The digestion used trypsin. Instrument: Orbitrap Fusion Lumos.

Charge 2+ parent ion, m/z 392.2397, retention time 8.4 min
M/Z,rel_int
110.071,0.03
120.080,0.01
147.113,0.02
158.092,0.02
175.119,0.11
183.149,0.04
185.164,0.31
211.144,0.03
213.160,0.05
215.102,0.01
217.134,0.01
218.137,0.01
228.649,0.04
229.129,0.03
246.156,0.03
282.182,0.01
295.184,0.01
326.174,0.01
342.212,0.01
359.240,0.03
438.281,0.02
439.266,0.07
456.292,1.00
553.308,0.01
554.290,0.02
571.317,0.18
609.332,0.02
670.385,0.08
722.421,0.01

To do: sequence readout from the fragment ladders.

Precursor neutral mass is 782.465 Da (m/z 392.2397, charge state 2+).

The y-ion series, read from the C-terminus, with a start of 19.018 (water plus a proton):
y1 175.119: +156.101 = R
y2 246.156: +71.037 = A
y3 359.240: +113.084 = L/I
y4 456.292: +97.052 = P
y5 571.317: +115.025 = D
y6 670.385: +99.068 = V
Mass difference, last y ion to MH+: 113.09 = L/I

Match: IVDPLAR, calculated mass 782.465 Da. The steps do not tell L from I, so the letters chosen there are not shown by the ladders.

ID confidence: 0.99
Fragment matches:
158.092  y1-NH3
175.119  y1
183.149  int(PL-CO)
185.164  a2
211.144  int(PL)
213.160  b2
215.102  int(VD)
228.649  y4(2+)
229.129  y2-NH3
246.156  y2
282.182  int(PLA)
342.212  y3-NH3
359.240  y3
438.281  y4-H2O
439.266  y4-NH3
456.292  y4
553.308  y5-H2O
554.290  y5-NH3
571.317  y5
670.385  y6